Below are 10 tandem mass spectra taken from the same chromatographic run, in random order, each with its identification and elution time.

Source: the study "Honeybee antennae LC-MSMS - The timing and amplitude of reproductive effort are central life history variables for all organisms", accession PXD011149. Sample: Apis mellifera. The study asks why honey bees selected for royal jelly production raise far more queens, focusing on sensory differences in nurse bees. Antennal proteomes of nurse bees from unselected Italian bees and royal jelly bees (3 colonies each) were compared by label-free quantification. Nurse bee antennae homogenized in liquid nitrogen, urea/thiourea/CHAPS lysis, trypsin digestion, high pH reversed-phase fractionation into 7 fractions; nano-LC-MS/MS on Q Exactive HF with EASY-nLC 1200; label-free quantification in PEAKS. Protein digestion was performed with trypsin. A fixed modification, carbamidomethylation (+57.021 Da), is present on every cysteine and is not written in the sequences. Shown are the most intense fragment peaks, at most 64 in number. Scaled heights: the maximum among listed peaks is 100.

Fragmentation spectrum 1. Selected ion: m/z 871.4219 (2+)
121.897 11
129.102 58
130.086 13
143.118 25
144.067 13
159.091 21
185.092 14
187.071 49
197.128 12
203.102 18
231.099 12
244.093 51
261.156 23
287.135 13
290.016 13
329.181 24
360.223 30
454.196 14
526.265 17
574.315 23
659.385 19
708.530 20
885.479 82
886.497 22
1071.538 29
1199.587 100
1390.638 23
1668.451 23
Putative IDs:
#1 GEGIDAGAGEPEWIVNK - 0.99
Explained peaks: y11 (1199.59), y7 (885.48), y1-H2O (129.10), b3 (244.09), b2 (187.07), y3 (360.22), y9 (1071.54), y2 (261.16), immonium W (159.09), y5 (659.39), internal-PEWI (526.27), b5-H2O (454.20), y1-NH3 (130.09)
Recorded at 48.7 min

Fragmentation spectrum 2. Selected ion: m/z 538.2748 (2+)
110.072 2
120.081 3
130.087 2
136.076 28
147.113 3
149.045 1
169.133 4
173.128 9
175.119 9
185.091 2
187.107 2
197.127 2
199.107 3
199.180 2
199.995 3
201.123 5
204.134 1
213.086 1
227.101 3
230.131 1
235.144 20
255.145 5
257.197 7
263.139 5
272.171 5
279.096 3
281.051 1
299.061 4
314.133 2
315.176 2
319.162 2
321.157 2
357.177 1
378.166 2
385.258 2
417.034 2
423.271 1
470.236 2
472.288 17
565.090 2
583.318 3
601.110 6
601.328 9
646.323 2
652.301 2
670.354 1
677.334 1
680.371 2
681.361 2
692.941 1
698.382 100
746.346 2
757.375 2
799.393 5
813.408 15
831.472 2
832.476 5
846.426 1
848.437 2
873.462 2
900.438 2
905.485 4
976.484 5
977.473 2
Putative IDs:
#1 VYDPESLPR - 0.99
Explained peaks: y6 (698.38), immonium Y (136.08), a2 (235.14), y4 (472.29), y7 (813.41), y5 (601.33), y1 (175.12), internal-SL-CO (173.13), y8 (976.48), y2-NH3 (255.15), internal-SL (201.12), b2 (263.14), y2 (272.17), internal-PE (227.10), internal-YD (279.10), internal-PE-CO (199.11), y5-H2O (583.32), internal-DP-CO (185.09), y6-H2O (680.37), y3 (385.26), internal-PES (314.13), b3 (378.17), y6-NH3 (681.36), internal-DP (213.09)
Recorded at 21.7 min

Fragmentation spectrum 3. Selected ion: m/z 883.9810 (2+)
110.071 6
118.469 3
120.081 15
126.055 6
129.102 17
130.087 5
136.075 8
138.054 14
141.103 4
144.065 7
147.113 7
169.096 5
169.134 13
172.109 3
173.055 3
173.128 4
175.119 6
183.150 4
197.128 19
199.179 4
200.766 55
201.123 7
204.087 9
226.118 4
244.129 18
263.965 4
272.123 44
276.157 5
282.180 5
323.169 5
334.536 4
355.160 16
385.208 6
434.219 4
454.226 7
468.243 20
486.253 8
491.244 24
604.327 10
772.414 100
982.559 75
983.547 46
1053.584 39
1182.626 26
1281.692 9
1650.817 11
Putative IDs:
#1 DGVLTVEAPLPAIGTGEK - 0.99
Explained peaks: y8 (772.41), y10 (982.56), b3 (272.12), y11 (1053.58), y12 (1182.63), y5 (491.24), b5-H2O (468.24), a3 (244.13), y1-H2O (129.10), y6 (604.33), y13 (1281.69), b5 (486.25), internal-TV (201.12), y1 (147.11), b4 (385.21), internal-AP (169.10), y2 (276.16), internal-APL (282.18), y1-NH3 (130.09), y4 (434.22), internal-TV-CO (173.13), internal-AP-CO (141.10), b2 (173.06)
Recorded at 68.3 min

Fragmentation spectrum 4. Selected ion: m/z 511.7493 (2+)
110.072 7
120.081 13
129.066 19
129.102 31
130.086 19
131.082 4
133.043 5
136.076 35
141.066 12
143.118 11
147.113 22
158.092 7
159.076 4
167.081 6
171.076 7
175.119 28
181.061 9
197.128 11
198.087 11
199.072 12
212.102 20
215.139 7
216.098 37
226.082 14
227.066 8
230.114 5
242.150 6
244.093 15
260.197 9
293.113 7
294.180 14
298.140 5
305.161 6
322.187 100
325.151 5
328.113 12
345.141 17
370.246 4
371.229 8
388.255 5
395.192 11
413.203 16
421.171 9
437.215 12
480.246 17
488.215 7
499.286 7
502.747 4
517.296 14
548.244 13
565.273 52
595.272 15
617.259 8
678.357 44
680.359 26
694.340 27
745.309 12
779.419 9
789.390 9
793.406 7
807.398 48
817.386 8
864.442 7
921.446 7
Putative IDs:
#1 TNEIQDFR - 0.99
Explained peaks: y2 (322.19), y4 (565.27), y6 (807.40), y5 (678.36), b2 (216.10), y1 (175.12), b3 (345.14), internal-NE (244.09), internal-NE-H2O (226.08), immonium F (120.08), y4-NH3 (548.24), b3-NH3 (328.11), b2-NH3 (199.07), y3 (437.22), b2-H2O (198.09), y6-H2O (789.39), y7 (921.45), y1-NH3 (158.09), y2-NH3 (305.16), internal-IQ (242.15), precursor-H2O++ (502.75)
Recorded at 19.3 min

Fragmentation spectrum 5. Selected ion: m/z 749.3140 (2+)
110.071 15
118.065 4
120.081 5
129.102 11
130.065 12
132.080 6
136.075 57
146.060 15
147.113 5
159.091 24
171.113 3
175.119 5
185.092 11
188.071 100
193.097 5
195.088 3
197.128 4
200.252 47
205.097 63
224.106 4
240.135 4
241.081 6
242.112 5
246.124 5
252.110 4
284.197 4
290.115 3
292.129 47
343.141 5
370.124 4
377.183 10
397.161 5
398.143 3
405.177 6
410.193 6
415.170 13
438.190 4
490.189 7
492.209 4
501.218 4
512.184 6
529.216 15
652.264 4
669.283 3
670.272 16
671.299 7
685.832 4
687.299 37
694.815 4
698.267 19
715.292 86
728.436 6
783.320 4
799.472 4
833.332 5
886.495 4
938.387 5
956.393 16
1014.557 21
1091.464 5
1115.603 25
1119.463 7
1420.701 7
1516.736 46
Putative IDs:
#1 YNHGGWPSGYSSW - 0.99
Explained peaks: b6 (715.29), y1 (205.10), immonium Y (136.08), y2 (292.13), a6 (687.30), immonium W (159.09), b6-NH3 (698.27), b9 (956.39), immonium H (110.07), b5 (529.22), b3 (415.17), internal-PS (185.09), b10 (1119.46), internal-PSGY (405.18), b5-NH3 (512.18), a10 (1091.46), b9-H2O (938.39), internal-PSG (242.11), b3-H2O (397.16), y7 (783.32), internal-PSGYS (492.21), internal-HGGW (438.19), a5 (501.22), internal-NH (252.11), b3-NH3 (398.14), internal-HG (195.09)
Recorded at 56.4 min

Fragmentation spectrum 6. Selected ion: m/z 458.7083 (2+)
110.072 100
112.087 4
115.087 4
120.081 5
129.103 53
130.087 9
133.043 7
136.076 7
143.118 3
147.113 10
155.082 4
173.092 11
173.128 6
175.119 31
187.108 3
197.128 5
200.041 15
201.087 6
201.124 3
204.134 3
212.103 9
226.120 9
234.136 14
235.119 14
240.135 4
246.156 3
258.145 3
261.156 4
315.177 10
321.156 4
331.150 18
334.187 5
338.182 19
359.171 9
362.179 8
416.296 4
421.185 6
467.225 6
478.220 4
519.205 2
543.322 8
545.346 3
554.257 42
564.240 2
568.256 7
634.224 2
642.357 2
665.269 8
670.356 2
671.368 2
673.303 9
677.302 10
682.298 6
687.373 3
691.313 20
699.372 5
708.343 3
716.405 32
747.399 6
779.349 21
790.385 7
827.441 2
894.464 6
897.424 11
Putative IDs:
#1 HPNFCNK - 0.99
Explained peaks: immonium H (110.07), y1-H2O (129.10), y6 (779.35), b3-H2O (331.15), b2 (235.12), y1 (147.11), y1-NH3 (130.09), internal-PNF (359.17), y5-NH3 (665.27), y4 (568.26), immonium C(cam) (133.04), y3 (421.19), y5 (682.30), immonium F (120.08), b4-H2O (478.22), y2 (261.16), internal-PNFC (519.21)
Recorded at 8.6 min

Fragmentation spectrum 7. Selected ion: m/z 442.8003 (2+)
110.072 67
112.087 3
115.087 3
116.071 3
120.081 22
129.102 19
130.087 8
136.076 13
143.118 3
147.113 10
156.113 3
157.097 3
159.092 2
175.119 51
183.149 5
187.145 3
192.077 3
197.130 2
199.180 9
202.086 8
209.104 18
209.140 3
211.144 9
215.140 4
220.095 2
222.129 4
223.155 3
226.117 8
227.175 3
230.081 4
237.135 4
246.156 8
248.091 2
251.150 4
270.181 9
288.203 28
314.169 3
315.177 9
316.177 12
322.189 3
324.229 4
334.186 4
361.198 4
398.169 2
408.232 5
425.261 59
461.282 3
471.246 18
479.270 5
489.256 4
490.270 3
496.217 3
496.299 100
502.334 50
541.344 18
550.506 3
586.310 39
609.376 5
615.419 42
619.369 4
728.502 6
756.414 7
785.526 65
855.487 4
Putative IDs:
#1 VGLITILR - 0.99
Explained peaks: y7 (785.53), y1 (175.12), y4 (502.33), y5 (615.42), y2 (288.20), a2 (129.10), b3 (270.18), y6 (728.50), b2 (157.10), immonium R-NH3 (112.09)
Recorded at 54.5 min

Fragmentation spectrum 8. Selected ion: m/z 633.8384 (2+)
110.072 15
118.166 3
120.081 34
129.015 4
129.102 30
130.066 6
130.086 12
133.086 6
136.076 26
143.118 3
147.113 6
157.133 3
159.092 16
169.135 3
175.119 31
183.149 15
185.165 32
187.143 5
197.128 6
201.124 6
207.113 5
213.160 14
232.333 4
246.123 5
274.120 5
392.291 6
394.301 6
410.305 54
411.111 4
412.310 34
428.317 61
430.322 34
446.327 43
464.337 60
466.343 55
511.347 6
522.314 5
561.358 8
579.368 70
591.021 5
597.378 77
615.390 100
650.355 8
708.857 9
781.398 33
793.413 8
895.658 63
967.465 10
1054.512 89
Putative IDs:
#1 IVSWMQAYIR - 0.99
Explained peaks: y8 (1054.51), y6 (781.40), a2 (185.17), y1 (175.12), immonium Y (136.08), immonium W (159.09), b2 (213.16), y7 (967.47), y5 (650.36), y4 (522.31)
Recorded at 92.1 min

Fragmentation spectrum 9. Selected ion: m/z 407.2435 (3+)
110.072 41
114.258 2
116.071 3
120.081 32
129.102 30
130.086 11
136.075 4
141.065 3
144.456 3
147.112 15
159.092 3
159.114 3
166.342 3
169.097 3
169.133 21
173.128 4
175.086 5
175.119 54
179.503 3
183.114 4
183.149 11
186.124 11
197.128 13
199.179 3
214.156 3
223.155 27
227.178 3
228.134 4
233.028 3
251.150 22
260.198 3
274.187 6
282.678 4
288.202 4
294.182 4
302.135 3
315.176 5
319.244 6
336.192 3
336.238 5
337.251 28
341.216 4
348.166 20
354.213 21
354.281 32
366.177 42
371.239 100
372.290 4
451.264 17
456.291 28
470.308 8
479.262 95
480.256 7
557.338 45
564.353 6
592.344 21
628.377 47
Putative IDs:
#1 HIDLIASVPVR - 0.99
Explained peaks: y3 (371.24), b4 (479.26), y1 (175.12), y6 (628.38), y5 (557.34), b3 (366.18), immonium H (110.07), a2 (223.16), b2 (251.15), b5 (592.34), internal-VP-CO (169.13), y3-NH3 (354.21), b3-H2O (348.17), a4 (451.26), internal-VP (197.13), y3++ (186.12), y4 (470.31), a5 (564.35), y2 (274.19)
Recorded at 47.8 min

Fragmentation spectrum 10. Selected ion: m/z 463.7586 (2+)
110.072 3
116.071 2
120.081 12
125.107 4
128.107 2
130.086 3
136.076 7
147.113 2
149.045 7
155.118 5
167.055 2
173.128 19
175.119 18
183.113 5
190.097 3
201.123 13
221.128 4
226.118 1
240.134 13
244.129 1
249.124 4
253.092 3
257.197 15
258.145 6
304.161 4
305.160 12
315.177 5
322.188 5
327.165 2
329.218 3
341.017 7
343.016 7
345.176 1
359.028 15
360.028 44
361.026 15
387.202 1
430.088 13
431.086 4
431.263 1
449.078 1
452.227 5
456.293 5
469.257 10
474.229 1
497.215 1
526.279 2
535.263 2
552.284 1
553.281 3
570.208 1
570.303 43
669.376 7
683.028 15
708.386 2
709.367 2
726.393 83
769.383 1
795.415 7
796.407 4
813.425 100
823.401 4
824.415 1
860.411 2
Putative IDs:
#1 LSGVTFFR - 0.99
Explained peaks: y7 (813.43), y6 (726.39), y4 (570.30), a2 (173.13), y1 (175.12), b2 (201.12), b3-H2O (240.13), y2-NH3 (305.16), immonium F (120.08), y3 (469.26), y5 (669.38), y7-H2O (795.42), b3 (258.15), y3-NH3 (452.23), b2-H2O (183.11), y2 (322.19), internal-TF (249.12), internal-TF-CO (221.13), y4-NH3 (553.28), y6-NH3 (709.37), y6-H2O (708.39), internal-SGV (244.13), internal-SGV-H2O (226.12), internal-SGVT (345.18)
Recorded at 43.7 min